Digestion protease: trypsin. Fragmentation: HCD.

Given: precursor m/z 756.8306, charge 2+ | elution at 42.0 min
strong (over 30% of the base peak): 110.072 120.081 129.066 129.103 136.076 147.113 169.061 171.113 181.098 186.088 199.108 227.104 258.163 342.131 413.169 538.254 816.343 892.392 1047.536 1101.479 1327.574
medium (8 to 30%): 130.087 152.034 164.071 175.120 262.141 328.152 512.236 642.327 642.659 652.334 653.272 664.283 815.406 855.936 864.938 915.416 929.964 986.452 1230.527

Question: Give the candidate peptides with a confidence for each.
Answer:
1. GQPEDAVYDFEDK (0.99)

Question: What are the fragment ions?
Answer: 147.113 [y1], 262.141 [y2], 538.254 [y4], 816.343 [y6], 915.416 [y7], 986.452 [y8], 1101.479 [y9], 1230.527 [y10], 1327.574 [y11], 186.088 [b2], 129.103 [y1-H2O], 130.087 [y1-NH3], 169.061 [b2-NH3], 171.113 [internal-AV], 199.108 [internal-PE-CO], 227.104 [internal-PE], 342.131 [internal-PED], 413.169 [internal-PEDA], 512.236 [internal-PEDAV], 120.081 [imm. F], 136.076 [imm. Y]

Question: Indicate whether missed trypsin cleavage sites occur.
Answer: Zero missed sites.